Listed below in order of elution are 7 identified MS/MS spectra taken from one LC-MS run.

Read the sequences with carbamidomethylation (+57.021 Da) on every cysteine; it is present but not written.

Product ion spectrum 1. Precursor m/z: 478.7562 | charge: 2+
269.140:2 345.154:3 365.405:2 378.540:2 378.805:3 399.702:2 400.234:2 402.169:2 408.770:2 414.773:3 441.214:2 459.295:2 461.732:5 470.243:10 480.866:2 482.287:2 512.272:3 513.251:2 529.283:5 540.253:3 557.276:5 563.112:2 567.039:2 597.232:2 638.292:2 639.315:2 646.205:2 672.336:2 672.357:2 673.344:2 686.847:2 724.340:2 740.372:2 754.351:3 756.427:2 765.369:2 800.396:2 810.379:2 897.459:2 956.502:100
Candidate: RQSNAPQR
Probability: 90%
Interpreted peaks: 400.234 (y3), 470.243 (p-NH3(2+)), 529.283 (a5), 540.253 (b5-NH3), 557.276 (b5), 672.336 (y6), 765.369 (b7-NH3), 800.396 (y7), 956.502 (p)

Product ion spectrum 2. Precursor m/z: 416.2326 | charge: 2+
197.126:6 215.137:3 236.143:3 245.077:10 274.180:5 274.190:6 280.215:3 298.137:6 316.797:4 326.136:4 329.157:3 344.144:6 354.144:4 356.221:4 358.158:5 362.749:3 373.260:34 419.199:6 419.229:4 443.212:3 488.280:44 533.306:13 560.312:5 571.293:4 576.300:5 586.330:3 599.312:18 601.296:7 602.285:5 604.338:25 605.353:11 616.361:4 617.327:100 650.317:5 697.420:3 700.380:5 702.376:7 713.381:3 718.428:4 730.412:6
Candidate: TLEDVVR
Probability: 99%
Interpreted peaks: 197.126 (b2-H2O), 215.137 (b2), 245.077 (internal ED), 274.190 (y2), 326.136 (internal EDV-H2O), 344.144 (internal EDV), 373.260 (y3), 443.212 (internal EDVV), 488.280 (y4), 599.312 (y5-H2O), 617.327 (y5), 713.381 (y6-NH3), 730.412 (y6)

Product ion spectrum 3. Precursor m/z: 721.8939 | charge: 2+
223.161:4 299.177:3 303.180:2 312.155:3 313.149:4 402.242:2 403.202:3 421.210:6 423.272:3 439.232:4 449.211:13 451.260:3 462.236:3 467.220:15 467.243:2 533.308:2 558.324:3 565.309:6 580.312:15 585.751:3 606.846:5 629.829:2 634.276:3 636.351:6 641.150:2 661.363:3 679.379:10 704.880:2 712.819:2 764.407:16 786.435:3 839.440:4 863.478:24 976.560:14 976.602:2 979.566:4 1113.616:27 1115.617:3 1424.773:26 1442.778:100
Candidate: ETVHIVQAYVAGR
Probability: 99%
Interpreted peaks: 303.180 (y3), 312.155 (b3-H2O), 402.242 (y4), 439.232 (a4), 449.211 (b4-H2O), 462.236 (internal VQAY), 467.220 (b4), 565.309 (y5), 580.312 (b5), 606.846 (y11(2+)), 636.351 (y6), 661.363 (b6-H2O), 679.379 (b6), 764.407 (y7), 863.478 (y8), 976.560 (y9), 1113.616 (y10), 1442.778 (p)

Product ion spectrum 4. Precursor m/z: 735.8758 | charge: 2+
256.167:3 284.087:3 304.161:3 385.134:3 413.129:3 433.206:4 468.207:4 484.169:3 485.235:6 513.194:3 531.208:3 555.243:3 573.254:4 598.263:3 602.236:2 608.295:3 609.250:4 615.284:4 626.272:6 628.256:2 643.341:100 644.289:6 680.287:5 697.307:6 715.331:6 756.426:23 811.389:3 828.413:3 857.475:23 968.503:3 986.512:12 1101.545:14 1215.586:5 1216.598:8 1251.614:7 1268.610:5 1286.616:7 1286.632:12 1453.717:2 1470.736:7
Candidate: AIANDETLPLEER
Probability: 99%
Interpreted peaks: 256.167 (b3), 304.161 (y2), 433.206 (y3), 468.207 (b5-NH3), 485.235 (b5), 608.295 (y10(2+)), 643.341 (y5), 697.307 (b7-H2O), 715.331 (b7), 756.426 (y6), 811.389 (b8-NH3), 828.413 (b8), 857.475 (y7), 968.503 (y8-H2O), 986.512 (y8), 1101.545 (y9), 1215.586 (y10), 1216.598 (y10 13C), 1268.610 (y11-H2O), 1286.616 (y11), 1470.736 (p)

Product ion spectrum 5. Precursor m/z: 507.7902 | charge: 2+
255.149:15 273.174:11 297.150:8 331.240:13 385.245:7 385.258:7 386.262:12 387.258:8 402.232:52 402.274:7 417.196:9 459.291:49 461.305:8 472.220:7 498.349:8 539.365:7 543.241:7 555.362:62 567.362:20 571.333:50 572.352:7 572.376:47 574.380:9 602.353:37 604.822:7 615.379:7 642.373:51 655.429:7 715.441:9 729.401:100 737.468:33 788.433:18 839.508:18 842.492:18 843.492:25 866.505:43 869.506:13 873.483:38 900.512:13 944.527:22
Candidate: TALSAWLPR
Probability: 99%
Interpreted peaks: 255.149 (y2-NH3), 385.258 (y3), 571.333 (y4), 642.373 (y5), 729.401 (y6), 842.492 (y7)
Probably mixed in: AADWLGALAK [z=2] - 402.274 (y4), 459.291 (y5), 572.376 (y6), 873.483 (y8), 944.527 (y9)

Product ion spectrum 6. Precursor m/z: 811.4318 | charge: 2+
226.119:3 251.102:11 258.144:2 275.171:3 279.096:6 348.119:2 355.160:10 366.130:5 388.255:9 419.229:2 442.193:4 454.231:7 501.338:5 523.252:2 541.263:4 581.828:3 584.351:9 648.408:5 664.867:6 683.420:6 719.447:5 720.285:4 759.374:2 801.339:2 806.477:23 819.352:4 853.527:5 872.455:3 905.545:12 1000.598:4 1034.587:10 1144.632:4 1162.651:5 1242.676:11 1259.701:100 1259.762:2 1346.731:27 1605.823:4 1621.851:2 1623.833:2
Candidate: LANCYFGIVPNVVR
Probability: 90%
Interpreted peaks: 584.351 (y5), 683.420 (y6), 853.527 (y8), 1000.598 (y9), 1621.851 (p)

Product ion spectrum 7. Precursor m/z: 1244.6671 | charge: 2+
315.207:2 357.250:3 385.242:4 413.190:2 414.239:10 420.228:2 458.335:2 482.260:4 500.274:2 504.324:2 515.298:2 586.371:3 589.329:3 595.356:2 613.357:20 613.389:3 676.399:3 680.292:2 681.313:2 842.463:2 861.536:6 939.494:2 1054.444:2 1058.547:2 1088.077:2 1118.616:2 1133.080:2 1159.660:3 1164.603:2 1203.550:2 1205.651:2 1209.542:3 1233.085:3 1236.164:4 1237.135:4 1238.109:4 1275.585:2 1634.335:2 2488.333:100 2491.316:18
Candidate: LISLGEPMTELVSEELAATFLPK
Probability: 90%
Interpreted peaks: 357.250 (y3), 504.324 (y4), 595.356 (b6-H2O), 613.357 (b6), 676.399 (y6), 1088.077 (y20(2+)), 1118.616 (y10), 1205.651 (y11), 1236.164 (p-NH3(2+)), 2488.333 (p)

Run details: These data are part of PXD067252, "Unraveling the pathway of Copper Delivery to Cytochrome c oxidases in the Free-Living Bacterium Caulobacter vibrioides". Sample from Caulobacter vibrioides NA1000. Experimental condition: strain: NA1000; material: whole cells. Proteins were subjected to digestion with trypsin. Data were collected on timsTOF Pro.